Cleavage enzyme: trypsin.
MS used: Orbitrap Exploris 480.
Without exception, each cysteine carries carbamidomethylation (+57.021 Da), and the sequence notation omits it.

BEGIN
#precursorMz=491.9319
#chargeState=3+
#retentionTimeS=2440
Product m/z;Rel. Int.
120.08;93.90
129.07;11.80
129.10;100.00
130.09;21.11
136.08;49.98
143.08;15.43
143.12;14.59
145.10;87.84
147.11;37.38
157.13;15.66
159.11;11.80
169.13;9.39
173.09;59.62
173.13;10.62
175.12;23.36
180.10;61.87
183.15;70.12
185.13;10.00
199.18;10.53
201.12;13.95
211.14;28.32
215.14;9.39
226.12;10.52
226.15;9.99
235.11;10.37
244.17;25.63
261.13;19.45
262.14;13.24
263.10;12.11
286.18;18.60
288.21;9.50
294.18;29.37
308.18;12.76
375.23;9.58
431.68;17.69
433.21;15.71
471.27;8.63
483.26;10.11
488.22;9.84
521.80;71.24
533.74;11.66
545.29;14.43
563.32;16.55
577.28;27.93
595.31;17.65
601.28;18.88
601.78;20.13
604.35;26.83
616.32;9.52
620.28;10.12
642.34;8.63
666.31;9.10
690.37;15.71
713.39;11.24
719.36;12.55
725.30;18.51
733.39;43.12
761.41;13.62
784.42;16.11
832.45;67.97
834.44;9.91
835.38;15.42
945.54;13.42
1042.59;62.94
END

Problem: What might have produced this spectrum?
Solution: STIKDPAALSDLDK [secure]

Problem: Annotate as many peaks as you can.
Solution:
  147.11 y1 +K
  262.14 y2 +D
  375.23 y3 +L
  577.28 y5 +SD
  690.37 y6 +L
  761.41 y7 +A
  832.45 y8 +A
  545.29 b5
  642.34 b6 +P
  713.39 b7 +A
  784.42 b8 +A
  129.10 y1-H2O
  130.09 y1-NH3
Likely co-fragmented peptide: TALM[Oxidation]PIVESVRDK/3 at m/z 492.27, with b2 173.09, b3 286.18, b4 433.21, y5 604.35, y6 733.39, y8 945.54, y9 1042.59